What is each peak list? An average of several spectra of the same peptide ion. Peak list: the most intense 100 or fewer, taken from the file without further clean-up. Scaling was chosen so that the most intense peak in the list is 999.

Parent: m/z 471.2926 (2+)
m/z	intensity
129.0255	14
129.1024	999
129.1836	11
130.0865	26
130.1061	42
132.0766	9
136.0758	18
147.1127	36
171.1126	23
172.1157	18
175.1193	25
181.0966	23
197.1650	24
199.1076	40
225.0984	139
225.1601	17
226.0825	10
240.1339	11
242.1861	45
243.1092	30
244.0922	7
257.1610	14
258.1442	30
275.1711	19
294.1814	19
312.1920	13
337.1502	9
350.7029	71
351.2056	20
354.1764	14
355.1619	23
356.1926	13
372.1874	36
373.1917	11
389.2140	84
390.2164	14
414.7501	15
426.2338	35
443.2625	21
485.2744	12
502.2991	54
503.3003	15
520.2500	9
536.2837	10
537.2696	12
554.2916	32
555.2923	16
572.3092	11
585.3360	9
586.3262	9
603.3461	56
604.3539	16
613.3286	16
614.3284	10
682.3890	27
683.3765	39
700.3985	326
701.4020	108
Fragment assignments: 147.1127 [y1] | 275.1711 [y2] | 389.2140 [y3] | 502.2991 [y4] | 603.3461 [y5] | 700.3985 [y6] | 350.7029 [y6²⁺] | 414.7501 [y7²⁺] | 242.1861 [b2] | 129.1024 [y1-H2O] | 130.0865 [y1-NH3] | 257.1610 [y2-H2O] | 258.1442 [y2-NH3] | 372.1874 [y3-NH3] | 485.2744 [y4-NH3] | 585.3360 [y5-H2O] | 682.3890 [y6-H2O] | 683.3765 [y6-NH3] | 225.1601 [b2-NH3] | 294.1814 [int(PTI-H2O)] | 312.1920 [int(PTI)] | 356.1926 [int(INQ)] | 426.2338 [int(PTIN)] | 554.2916 [int(PTINQ)] | 130.1061 [y1-H2O M+1] | 351.2056 [y6²⁺ M+1] | 373.1917 [y3-NH3 M+1] | 390.2164 [y3 M+1] | 503.3003 [y4 M+1] | 555.2923 [int(PTINQ) M+1] | 604.3539 [y5 M+1] | 701.4020 [y6 M+1]
Proposed sequence: LKPTINQK, probability 0.99
Elemental formula: C42H76N12O12
Share of listed intensity explained: 81%
Source protein: AsmA family protein YhjG (yhjG, P37645)
Location: 34-41
Species: Escherichia coli

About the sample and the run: Sample origin: Escherichia coli. Peptide fragmentation: HCD.